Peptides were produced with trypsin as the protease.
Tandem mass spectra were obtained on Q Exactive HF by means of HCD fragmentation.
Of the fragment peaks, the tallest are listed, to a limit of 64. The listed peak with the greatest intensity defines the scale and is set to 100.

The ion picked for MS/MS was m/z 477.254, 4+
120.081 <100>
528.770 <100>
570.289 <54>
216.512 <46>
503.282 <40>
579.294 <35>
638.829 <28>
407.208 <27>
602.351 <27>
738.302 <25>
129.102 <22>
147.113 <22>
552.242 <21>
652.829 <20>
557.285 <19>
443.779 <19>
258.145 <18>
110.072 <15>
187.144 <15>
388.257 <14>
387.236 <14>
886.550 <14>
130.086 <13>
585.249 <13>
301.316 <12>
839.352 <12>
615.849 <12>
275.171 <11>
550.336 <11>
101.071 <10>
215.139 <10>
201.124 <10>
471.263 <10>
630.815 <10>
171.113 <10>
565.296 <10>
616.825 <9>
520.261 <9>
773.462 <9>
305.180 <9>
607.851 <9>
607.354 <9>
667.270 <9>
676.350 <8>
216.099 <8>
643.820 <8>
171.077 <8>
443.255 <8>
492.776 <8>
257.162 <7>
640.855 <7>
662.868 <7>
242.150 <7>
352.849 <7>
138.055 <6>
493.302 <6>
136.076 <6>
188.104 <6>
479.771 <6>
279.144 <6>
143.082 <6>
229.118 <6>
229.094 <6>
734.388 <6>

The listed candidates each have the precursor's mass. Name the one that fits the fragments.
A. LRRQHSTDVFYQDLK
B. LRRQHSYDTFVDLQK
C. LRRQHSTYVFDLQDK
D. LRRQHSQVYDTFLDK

Choose B, LRRQHSYDTFVDLQK. Matched b and y ion counts: 3 for A, 9 for B, 2 for C and 2 for D.

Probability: 0.99
Ion assignments: 120.081: Imm-F; 528.770: b8^2; 570.289: b9-H2O^2; 503.282: y4; 579.294: b9^2; 602.351: y5; 129.102: y1-H2O; 147.113: y1; 652.829: b10^2; 258.145: y2-NH3; 110.072: Imm-H; 388.257: y3; 130.086: y1-NH3; 275.171: y2; 101.071: Imm-Q; 201.124: DL-CO internal; 520.261: b8-NH3^2; 643.820: b10-H2O^2; 257.162: y2-H2O; 242.150: LQ internal; 352.849: b8^3; 136.076: Imm-Y; 229.118: DL internal